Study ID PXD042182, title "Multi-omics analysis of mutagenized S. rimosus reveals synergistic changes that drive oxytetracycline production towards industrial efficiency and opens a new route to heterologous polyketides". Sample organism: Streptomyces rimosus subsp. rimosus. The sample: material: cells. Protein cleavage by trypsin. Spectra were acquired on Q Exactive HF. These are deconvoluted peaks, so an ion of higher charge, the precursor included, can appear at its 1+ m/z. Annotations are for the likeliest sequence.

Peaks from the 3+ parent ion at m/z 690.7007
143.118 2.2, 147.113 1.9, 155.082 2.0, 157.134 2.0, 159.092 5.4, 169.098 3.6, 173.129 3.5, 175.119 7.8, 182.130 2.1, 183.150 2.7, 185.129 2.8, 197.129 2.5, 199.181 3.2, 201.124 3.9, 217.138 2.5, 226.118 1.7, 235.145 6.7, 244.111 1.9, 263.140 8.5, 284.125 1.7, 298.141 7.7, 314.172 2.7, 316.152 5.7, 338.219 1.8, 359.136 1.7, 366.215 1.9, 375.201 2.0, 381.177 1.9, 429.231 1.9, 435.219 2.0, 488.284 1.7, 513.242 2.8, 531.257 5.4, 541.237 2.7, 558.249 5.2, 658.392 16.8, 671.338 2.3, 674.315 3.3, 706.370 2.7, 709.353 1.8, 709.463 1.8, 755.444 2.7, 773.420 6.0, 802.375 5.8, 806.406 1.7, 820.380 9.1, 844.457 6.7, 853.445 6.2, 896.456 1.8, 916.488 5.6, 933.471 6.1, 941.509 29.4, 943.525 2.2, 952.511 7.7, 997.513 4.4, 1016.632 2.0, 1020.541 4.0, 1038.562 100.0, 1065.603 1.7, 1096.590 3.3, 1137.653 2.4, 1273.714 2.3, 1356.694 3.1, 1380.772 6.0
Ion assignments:
1038.56: y10
941.51: y9
658.39: y6
820.38: b8
263.14: b2
175.12: y1
235.15: a2
844.46: y8
933.47: b9
773.42: y7
802.38: b8-H2O
169.10: internal PA
674.32: b7-H2O
185.13: internal IA
314.17: internal IAE
197.13: internal VP
375.20: y3
157.13: internal IA-CO
381.18: internal PPAD
284.13: internal PAD
488.28: y4
Sequences that fit:
1. VYLGDGSQIVPPADGLIAER (99%)
Chemical formula: C92H148N24O30
Calculated mass: 2069.0793 Da
Error: +0.5 ppm
Matched intensity: 62%
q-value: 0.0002
Order taken from the database: V1-Y2, L3-Q8, G15-L16, A18-E19